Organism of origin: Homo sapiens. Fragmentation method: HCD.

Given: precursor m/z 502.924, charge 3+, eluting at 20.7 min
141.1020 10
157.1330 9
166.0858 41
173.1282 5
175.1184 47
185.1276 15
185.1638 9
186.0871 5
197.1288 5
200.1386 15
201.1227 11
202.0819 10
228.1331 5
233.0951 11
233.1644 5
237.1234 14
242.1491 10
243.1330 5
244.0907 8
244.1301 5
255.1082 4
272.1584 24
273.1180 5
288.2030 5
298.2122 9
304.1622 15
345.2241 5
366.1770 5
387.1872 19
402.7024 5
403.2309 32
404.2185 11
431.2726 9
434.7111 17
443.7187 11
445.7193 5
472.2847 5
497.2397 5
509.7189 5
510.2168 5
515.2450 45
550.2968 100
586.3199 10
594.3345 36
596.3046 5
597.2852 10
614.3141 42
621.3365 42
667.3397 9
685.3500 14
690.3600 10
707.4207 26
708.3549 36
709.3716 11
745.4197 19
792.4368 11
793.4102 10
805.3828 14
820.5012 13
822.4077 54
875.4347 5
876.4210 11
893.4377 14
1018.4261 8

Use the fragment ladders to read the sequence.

The neutral mass is 1505.750 Da for the 3+ precursor at m/z 502.924.

y series read C-terminus first; origin at water plus a proton (19.018):
y1 175.1184: +156.1006 = R
y2 304.1622: +129.0438 = E
y3 403.2309: +99.0687 = V
y4 550.2968: +147.0659 = F
y5 621.3365: +71.0397 = A
y6 708.3549: +87.0184 = S
y7 822.4077: +114.0528 = N
y8 893.4377: +71.0300 = A
Difference between MH+ and the last y ion: 613.32 = a stretch that the mass alone does not identify

The b ions, taken from the N-terminus, build up from a proton (1.007):
b(n) 272.1584: +271.1511 = a stretch that the mass alone does not identify
b(n) 387.1872: +115.0288 = D
b(n) 515.2450: +128.0578 = Q
b(n) 614.3141: +99.0691 = V
b(n) 685.3500: +71.0359 = A

These steps get as far as (271.1511 Da)DQVANSAFVER, leaving the gaps open.

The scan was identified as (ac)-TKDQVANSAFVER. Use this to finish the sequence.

(ac)-TK accounts for the 271.1511 gap (calc. 271.153).
Total: 1505.747 Da calculated, 1505.750 Da from the precursor.

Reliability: 99%
Fragment assignments:
* 550.30 = y4
* 822.41 = y7
* 175.12 = y1
* 515.25 = b4
* 614.31 = b5
* 621.34 = y5
* 708.35 = y6
* 403.23 = y3
* 272.16 = b2
* 387.19 = b3
* 434.71 = b8-H2O++
* 304.16 = y2
* 200.14 = internal QV-CO
* 893.44 = y8
* 685.35 = b6
* 805.38 = y7-NH3
* 876.42 = y8-NH3
* 443.72 = b8++
* 202.08 = internal NS
* 690.36 = y6-H2O
* 586.32 = a5
* 597.29 = b5-NH3
* 667.34 = b6-H2O
* 244.09 = internal DQ
* 596.30 = b5-H2O
* 228.13 = internal QV
* 244.13 = internal KD
* 273.12 = internal ANS
* 875.43 = y8-H2O
* 497.24 = precursor-NH3+++
* 186.09 = internal AN
* 402.70 = y7-H2O++
* 255.11 = internal ANS-H2O